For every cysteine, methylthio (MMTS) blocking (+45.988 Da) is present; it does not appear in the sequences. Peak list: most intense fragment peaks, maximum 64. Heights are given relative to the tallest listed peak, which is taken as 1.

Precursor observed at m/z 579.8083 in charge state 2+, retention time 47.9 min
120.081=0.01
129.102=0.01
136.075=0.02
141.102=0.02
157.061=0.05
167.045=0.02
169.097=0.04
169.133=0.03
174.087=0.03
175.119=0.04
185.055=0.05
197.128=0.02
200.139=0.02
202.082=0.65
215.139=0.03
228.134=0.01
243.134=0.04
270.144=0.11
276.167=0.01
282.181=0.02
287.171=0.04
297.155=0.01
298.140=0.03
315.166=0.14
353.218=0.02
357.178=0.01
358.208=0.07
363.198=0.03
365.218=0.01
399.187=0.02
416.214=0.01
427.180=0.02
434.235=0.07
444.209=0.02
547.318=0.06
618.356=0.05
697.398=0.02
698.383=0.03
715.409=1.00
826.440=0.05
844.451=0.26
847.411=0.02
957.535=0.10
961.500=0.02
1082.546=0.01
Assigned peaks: 175.119 y1+ +R; 276.167 y2+ +T; 363.198 y3+ +S; 434.235 y4+ +A; 547.318 y5+ +L; 618.356 y6+ +A; 715.409 y7+ +P; 358.208 y7++; 844.451 y8+ +E; 957.535 y9+ +I; 202.082 b2+ +SN; 315.166 b3+ +I; 444.209 b4+ +E; 697.398 y7-H2O+; 698.383 y7-NH3+; 826.440 y8-H2O+; 185.055 b2-NH3+; 297.155 b3-H2O+; 298.140 b3-NH3+; 427.180 b4-NH3+; 174.087 a2+; 287.171 a3+; 416.214 a4+; 141.102 internal PA-CO; 169.097 internal PA; 200.139 internal NI-CO; 215.139 internal IE-CO; 228.134 internal NI; 243.134 internal IE; 282.181 internal PAL; 353.218 internal PALA; 357.178 internal NIE
Likeliest peptide: SNIEPALASTR
ID confidence: firm, 99%
PTMs: none; Elemental formula: C48H83N15O18; Monoisotopic mass: 1157.6041 Da; Error: -1.7 ppm; Intensity explained: 89%; Cleavages seen: 9 of 10; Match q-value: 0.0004; Protein's organism: Marchantia polymorpha; Measured neutral mass: 1157.602 Da; Termini: one end was not made by the enzyme; Order taken from the database: S1-N2

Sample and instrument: The sample under study is from Marchantia polymorpha. The sample was digested using trypsin. Tandem mass spectra were obtained on Orbitrap Exploris 480 by means of HCD fragmentation.